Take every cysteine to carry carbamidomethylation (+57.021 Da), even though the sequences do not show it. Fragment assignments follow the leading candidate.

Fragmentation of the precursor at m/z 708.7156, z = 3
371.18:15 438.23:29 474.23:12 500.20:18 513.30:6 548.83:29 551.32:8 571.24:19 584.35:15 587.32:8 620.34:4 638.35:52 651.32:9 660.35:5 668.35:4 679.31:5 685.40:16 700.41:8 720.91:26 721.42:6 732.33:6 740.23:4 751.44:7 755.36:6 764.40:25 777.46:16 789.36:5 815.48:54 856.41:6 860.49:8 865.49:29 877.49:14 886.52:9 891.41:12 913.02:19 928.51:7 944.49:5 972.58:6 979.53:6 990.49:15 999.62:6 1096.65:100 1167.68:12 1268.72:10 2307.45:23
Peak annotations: 1096.65 is y10; 815.48 is y7; 548.83 is y10 2+; 720.91 is y14 2+; 913.02 is y18 2+; 571.24 is b6; 500.20 is b5; 777.46 is y15 2+; 685.40 is y13 2+; 584.35 is y11 2+; 877.49 is y17 2+; 1167.68 is y11; 1268.72 is y12; 886.52 is y8; 700.41 is y6-H2O; 755.36 is b8; 856.41 is b9; 999.62 is y9
First choice: (ac)-AGEAEALATTAPLAPVTSQRK (confidence 99%)
Error: +1.3 ppm
Bonds covered: 12 of 20
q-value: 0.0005
Protein: Probable peroxygenase 3 (PXG3, O22788)
Protein positions: 2-22
Taxon: Arabidopsis thaliana
Observed mass: 2123.125 Da
Stretches of unproven order: A1-E3, P15-K21

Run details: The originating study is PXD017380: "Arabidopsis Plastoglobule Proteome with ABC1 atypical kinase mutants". Origin (species): Arabidopsis thaliana. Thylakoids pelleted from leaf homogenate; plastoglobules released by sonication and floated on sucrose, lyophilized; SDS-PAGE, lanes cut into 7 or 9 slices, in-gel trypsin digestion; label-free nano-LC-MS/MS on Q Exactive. Experimental condition: strain: Col-0; time: 2.5 weeks growth; medium: soil, 16 hour photoperiod. Proteins were proteolysed with trypsin. The spectra were recorded on Q Exactive.